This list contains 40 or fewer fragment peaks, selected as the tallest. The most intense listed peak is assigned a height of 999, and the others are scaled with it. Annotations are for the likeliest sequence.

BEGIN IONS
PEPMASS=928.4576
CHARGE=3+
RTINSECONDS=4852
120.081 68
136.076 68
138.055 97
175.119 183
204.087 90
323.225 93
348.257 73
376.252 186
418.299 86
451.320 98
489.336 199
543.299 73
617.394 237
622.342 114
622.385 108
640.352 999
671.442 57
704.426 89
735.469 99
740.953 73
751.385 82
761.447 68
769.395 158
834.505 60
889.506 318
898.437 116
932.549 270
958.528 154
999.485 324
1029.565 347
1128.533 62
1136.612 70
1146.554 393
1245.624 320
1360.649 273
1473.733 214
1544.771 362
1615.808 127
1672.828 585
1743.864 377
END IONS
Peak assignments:
- 175.119: y1 +R
- 543.299: y4 +PRD
- 640.352: y5 +P
- 769.395: y6 +E
- 898.437: y7 +E
- 999.485: y8 +T
- 1146.554: y9 +F
- 1245.624: y10 +V
- 1360.649: y11 +D
- 1473.733: y12 +L
- 1544.771: y13 +A
- 1615.808: y14 +A
- 1672.828: y15 +G
- 1743.864: y16 +A
- 376.252: b1 +[+304.2071]-A
- 489.336: b2 +L
- 617.394: b3 +Q
- 704.426: b4 +S
- 761.447: b5 +G
- 889.506: b6 +Q
- 622.342: y5-H2O
- 751.385: y6-H2O
- 1128.533: y9-H2O
- 348.257: a1
- 120.081: imm F
Plausible peptides: {"[+304.2071]-ALQSGQC[+47.9847]AGAALDVFTEEPPRDR": 0.85}
Molecular formula: C110[13C]7H188N32[15N]2O42S; Calculated mass: 2782.3517 Da; Precursor error: -0.2 ppm; Explained intensity: 77%; Cleavages seen: 20 of 22; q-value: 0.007; Species: Rattus norvegicus; Precursor neutral mass: 2782.351 Da; Residues the ladder does not order: P20-D22

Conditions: Species sampled: Rattus norvegicus. The sample: material: hippocampus; time: young adult (8 weeks old at start); tmt mix: ethanol gavage and water gavage rats; fraction: 16. Protein digestion was performed with trypsin. Spectra from Q Exactive HF.